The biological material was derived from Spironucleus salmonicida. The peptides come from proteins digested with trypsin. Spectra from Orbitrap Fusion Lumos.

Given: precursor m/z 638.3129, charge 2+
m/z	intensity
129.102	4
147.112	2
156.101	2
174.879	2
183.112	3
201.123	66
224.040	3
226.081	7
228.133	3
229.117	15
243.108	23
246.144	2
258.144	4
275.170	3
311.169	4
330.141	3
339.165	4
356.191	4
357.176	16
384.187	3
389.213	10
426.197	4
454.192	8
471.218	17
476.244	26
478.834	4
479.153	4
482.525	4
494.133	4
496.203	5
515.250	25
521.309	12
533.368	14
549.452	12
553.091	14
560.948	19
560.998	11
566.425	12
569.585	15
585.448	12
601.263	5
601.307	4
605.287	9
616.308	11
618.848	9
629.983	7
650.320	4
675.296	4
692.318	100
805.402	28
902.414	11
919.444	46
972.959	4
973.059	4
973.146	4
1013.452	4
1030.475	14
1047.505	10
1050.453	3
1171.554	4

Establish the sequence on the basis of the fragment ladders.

The neutral mass is 1274.611 Da for the 2+ precursor at m/z 638.3129.

The y ladder begins at 19.018 (water plus a proton) and is read from the C-terminus:
y1 147.112: +128.094 = K
y2 275.170: +128.058 = Q
y3 389.213: +114.043 = N
y4 476.244: +87.031 = S
y5 605.287: +129.043 = E
y6 692.318: +87.031 = S
y7 805.402: +113.084 = L/I
y8 919.444: +114.042 = N
y9 1047.505: +128.061 = Q
What remains between the final y ion and the whole peptide (MH+)? 228.11 = a gap that could be D + L/I, or E + V

b series read N-terminus first; origin at a proton (1.007):
b2 229.117: +228.110 = a gap that could be D + L/I, or E + V, or M + P
b3 357.176: +128.059 = Q
b4 471.218: +114.042 = N

The steps fix [gap 228.110]QNLSESNQK, where a mass stands for residues that they leave open. Any L could be I.

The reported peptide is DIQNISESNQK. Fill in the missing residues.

Gap 228.110 -> DI (228.111)
Peptide mass: 1274.610 Da (calculated).

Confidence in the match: very strong
What each peak is:
129.10 → y1-H2O+
147.11 → y1+
201.12 → a2+
228.13 → int NI
229.12 → b2+
243.11 → int QN
258.14 → y2-NH3+
275.17 → y2+
330.14 → int SNQ
339.17 → b3-H2O+
356.19 → int IQN
357.18 → b3+
389.21 → y3+
454.19 → b4-NH3+
471.22 → b4+
476.24 → y4+
515.25 → y9-H2O++
605.29 → y5+
675.30 → y6-NH3+
692.32 → y6+
805.40 → y7+
902.41 → y8-NH3+
919.44 → y8+
1030.48 → y9-NH3+
1047.51 → y9+